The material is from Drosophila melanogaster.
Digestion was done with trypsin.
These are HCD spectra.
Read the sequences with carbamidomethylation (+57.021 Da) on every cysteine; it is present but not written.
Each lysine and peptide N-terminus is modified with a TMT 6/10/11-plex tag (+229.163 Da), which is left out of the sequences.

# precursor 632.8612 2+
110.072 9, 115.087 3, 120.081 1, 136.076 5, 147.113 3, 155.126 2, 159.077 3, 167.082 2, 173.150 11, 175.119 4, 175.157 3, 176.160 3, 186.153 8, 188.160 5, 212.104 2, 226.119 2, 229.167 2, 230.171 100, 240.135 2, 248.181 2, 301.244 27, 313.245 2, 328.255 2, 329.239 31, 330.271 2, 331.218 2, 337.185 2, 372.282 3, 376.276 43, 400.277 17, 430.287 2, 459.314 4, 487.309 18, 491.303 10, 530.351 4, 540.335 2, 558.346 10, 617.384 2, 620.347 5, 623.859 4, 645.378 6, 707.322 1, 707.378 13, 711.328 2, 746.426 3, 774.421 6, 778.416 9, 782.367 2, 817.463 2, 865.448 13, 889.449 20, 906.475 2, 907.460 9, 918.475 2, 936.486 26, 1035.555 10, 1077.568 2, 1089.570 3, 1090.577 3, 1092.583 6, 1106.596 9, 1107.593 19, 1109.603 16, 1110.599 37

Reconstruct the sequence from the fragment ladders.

Precursor record: m/z 632.8612 | charge 2+ | neutral mass 1263.708 Da.

Starting from water plus a proton (19.018), the y series reads from the C-terminus:
y1 376.276: +357.258 = K(+229.16)
y2 491.303: +115.027 = D
y3 620.347: +129.044 = E
y4 707.378: +87.031 = S
y5 778.416: +71.038 = A
y6 865.448: +87.032 = S
y7 936.486: +71.038 = A
From the last y ion to the whole peptide (MH+): 328.23 = V with the terminal +229.16

b ladder from the N-terminus, baseline proton = 1.007:
b1 329.239: +328.232 = V with the terminal +229.16
b2 400.277: +71.038 = A
b3 487.309: +87.032 = S
b4 558.346: +71.037 = A
b5 645.378: +87.032 = S
b6 774.421: +129.043 = E
b7 889.449: +115.028 = D
From the last b ion up to MH+ less water: 357.26 = K(+229.16)

Peptide match VASASEDK; calc. mass 1263.708 Da.

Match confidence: secure, 99%
Peak annotations: tag ion (230.171) | y1 (376.276) | b1 (329.239) | a1 (301.244) | y7 (936.486) | b7 (889.449) | b3 (487.309) | b2 (400.277) | y6 (865.448) | y4 (707.378) | b4 (558.346) | y2 (491.303) | y5 (778.416) | b5 (645.378) | b6 (774.421) | y3 (620.347) | a4 (530.351) | p-H2O++ (623.859) | a3 (459.314) | a2 (372.282) | a6 (746.426) | int. AS (159.077) | y7-H2O (918.475) | a5 (617.384) | b4-H2O (540.335)